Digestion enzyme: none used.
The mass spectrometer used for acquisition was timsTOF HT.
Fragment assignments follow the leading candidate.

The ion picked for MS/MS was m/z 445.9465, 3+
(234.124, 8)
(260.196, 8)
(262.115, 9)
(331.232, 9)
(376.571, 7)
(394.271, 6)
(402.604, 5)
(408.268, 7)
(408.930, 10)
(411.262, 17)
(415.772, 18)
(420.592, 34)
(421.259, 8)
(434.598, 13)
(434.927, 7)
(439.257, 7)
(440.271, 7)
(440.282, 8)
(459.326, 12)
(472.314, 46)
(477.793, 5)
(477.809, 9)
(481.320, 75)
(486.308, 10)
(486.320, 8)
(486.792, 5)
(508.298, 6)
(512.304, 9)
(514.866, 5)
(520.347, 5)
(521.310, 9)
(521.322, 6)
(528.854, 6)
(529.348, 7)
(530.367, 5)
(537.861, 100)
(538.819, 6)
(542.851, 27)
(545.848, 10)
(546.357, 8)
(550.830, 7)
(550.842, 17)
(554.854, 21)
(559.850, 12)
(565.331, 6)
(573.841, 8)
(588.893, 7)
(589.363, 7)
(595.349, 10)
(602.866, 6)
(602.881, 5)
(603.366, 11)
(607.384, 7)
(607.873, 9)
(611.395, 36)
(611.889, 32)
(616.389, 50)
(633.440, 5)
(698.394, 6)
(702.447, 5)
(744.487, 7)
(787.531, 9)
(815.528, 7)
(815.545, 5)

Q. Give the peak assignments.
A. 260.196 (y2); 331.232 (y3); 459.326 (y4); 530.367 (y5); 481.320 (y8 2+); 537.861 (y9 2+); 611.395 (y10 2+); 262.115 (b2); 439.257 (b7 2+); 538.819 (b9 2+); 602.866 (b10 2+); 529.348 (y9-NH3 2+); 602.881 (y10-NH3 2+); 234.124 (a2); 440.271 (p-NH3 3+)

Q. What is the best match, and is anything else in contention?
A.
  NFLFRKAKAKL 99%

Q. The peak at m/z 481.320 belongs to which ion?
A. mz=481.320; ion=y8 2+; description=the last 8 residues (FRKAKAKL), charge 2+